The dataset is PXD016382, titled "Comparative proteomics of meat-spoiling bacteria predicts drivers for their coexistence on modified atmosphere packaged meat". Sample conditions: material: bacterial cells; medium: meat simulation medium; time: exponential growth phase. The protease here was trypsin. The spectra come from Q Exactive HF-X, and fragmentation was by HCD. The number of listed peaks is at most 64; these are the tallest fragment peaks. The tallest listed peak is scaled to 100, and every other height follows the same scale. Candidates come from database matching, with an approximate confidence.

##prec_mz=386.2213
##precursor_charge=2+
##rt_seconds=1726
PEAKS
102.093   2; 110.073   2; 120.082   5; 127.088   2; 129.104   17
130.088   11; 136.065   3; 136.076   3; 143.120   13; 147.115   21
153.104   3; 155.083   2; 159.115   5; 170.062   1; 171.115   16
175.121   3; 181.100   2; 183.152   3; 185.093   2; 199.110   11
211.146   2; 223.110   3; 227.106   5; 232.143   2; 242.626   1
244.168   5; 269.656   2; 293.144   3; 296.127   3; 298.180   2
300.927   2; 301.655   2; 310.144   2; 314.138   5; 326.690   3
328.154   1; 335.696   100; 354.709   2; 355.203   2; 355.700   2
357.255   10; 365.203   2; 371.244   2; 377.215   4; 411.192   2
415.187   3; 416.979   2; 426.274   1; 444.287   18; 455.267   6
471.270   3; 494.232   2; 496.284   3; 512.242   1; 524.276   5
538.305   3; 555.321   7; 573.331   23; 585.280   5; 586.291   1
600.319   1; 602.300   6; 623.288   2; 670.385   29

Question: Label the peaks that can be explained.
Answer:
335.696 y6++
670.385 y6
573.331 y5
147.115 y1
444.287 y4
129.104 y1-H2O
171.115 a2
130.088 y1-NH3
199.110 b2
357.255 y3
555.321 y5-H2O
314.138 internal PES
227.106 internal PE
524.276 internal PESPI
377.215 precursor-H2O++
326.690 y6-H2O++
415.187 b4
296.127 internal PES-H2O
183.152 internal PI-CO
494.232 b5-H2O
181.100 b2-H2O
298.180 internal SPI
211.146 internal PI
310.144 b3-H2O
185.093 internal SP
411.192 internal PESP
328.154 b3
426.274 y4-H2O
512.242 b5

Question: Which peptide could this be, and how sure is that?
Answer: TPESPIK
Confidence: very high
Alternatives: none

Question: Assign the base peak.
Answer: Ion y6++ is the peak at m/z 335.696: the last 6 residues (PESPIK), charge 2+.